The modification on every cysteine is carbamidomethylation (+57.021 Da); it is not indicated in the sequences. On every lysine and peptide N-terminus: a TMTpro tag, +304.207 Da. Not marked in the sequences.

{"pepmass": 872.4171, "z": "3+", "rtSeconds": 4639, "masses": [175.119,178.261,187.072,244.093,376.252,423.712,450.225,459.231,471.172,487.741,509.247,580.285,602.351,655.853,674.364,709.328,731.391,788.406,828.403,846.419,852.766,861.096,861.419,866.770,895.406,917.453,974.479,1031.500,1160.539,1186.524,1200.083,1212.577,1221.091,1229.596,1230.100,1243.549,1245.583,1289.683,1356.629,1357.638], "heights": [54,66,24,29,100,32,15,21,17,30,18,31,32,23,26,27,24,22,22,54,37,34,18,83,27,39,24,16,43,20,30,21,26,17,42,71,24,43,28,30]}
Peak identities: y1 175.12 | y4 509.25 | y5 580.29 | y6 709.33 | y7 895.41 | y10 1186.52 | y11 1243.55 | y12 1356.63 | b1 376.25 | b3 602.35 | b4 731.39 | b5 846.42 | b6 917.45 | b7 974.48 | b8 1031.50 | b9 1160.54 | b5-H2O 828.40 | int(DA) 187.07 | int(DAG) 244.09 | int(PEED) 471.17 | y12 13C 1357.64
Ranked matches:
1. APEEDAGGEVLGGSFWEAGNYR, probability 99%
PTMs: only the fixed ones | Formula: C109[13C]7H168N28[15N]2O39 | Precursor error: +1.3 ppm | Bonds covered: 16 of 21 | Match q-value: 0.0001 | Species: Mus musculus | Neutral mass: 2614.229 Da

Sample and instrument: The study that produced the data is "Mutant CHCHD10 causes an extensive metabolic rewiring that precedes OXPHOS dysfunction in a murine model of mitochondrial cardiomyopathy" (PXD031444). In terms of species, the sample is from Mus musculus. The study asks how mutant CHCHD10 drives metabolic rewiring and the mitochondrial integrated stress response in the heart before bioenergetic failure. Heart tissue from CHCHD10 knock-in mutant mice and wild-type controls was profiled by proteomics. Sample conditions: material: heart. Peptides were produced with trypsin as the protease. Data were collected with HCD fragmentation on Orbitrap Fusion Lumos.